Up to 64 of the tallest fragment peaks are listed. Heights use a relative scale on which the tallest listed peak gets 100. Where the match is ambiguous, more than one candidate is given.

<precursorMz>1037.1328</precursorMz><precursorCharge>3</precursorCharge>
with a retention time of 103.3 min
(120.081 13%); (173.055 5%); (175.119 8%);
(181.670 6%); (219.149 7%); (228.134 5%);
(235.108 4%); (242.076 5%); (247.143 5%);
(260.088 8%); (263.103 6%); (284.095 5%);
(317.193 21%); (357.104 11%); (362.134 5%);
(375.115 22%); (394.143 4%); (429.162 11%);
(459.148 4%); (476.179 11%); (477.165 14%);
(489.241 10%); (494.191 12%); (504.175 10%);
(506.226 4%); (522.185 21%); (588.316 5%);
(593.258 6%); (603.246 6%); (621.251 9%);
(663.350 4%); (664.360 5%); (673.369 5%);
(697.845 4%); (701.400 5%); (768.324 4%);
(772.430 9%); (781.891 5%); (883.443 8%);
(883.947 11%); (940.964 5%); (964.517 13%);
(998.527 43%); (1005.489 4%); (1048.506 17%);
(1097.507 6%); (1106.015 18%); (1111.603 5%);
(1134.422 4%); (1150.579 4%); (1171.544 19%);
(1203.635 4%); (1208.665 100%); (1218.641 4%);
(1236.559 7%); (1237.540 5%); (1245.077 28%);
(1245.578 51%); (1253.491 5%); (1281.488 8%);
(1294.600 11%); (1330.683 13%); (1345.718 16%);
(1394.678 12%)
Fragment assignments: 175.119 (y1 +R), 317.193 (y3 +AA), 489.241 (y5 +GD), 588.316 (y6 +V), 701.400 (y7 +L), 772.430 (y8 +A), 998.527 (y10 +PE), 1111.603 (y11 +L), 1208.665 (y12 +P), 1345.718 (y13 +H), 673.369 (y13++), 883.443 (y16++ +YEQ), 940.964 (y17++ +D), 1048.506 (y19++ +SQ), 1106.015 (y20++ +D), 1171.544 (y21++ +M), 1245.077 (y22++ +F), 1294.600 (y23++ +V), 173.055 (b2 +DG), 260.088 (b3 +S), 375.115 (b4 +D), 522.185 (b5 +F), 621.251 (b6 +V), 768.324 (b7 +F), 664.360 (y13-H2O++), 1097.507 (y20-NH3++), 1236.559 (y22-NH3++), 242.076 (b3-H2O), 357.104 (b4-H2O), 504.175 (b5-H2O), 603.246 (b6-H2O), 494.191 (a5), 593.258 (a6), 219.149 (int(FV-CO)), 235.108 (int(DF-CO)), 247.143 (int(FV)), 263.103 (int(DF)), 394.143 (int(FMD)), 120.081 (immonium F), 883.947 (y16++ isotope), 1245.578 (y22++ isotope)
Matches:
  DGSDFVFMDSQDYEQHPLPEALVGDAAR	0.99
PTMs: none | Theoretical neutral mass: 3108.3771 Da | Error: -0.2 ppm | Matched intensity: 79% | Cleavages seen: 20 of 27 | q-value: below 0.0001 | Protein: Elongation factor P (efp, P9WNM3) | Species: Mycobacterium tuberculosis | Stretches of unproven order: D1-G2, S10-Q11, Y13-Q15, P19-E20, G24-D25

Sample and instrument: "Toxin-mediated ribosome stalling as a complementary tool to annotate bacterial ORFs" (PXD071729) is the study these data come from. Taxon: Mycobacterium tuberculosis H37Rv. Digestion of the proteins employed trypsin. Instrument | Orbitrap Eclipse.